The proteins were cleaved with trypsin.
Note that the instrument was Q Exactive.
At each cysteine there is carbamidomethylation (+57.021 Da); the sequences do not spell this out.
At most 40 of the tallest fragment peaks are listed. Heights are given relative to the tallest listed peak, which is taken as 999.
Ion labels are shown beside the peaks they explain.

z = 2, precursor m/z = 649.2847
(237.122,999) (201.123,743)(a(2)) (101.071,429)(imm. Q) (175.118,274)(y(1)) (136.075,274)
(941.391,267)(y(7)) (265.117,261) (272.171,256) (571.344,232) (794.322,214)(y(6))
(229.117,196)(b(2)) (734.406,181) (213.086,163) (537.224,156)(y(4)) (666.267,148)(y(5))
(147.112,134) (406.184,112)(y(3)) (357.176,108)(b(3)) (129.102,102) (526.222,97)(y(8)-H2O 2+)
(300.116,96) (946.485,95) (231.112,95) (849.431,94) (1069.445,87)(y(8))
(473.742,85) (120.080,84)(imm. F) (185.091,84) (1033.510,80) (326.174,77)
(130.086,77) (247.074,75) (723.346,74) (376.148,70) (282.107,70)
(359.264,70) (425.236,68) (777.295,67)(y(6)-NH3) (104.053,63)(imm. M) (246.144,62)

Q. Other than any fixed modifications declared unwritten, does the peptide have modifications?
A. No modification to report.

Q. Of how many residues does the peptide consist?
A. 10 amino acid residues.

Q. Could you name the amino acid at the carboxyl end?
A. Arginine, R.

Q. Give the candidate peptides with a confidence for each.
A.
1) DIQFQEMACR	high, 99%
Likely interfering peptide: TYSPDYPDLVK, 2+, precursor 649.32. Ions: y(1) 147.112, b(2) 265.117, y(3) 359.264, y(5) 571.344, y(6) 734.406, y(7) 849.431, y(8) 946.485, y(9) 1033.510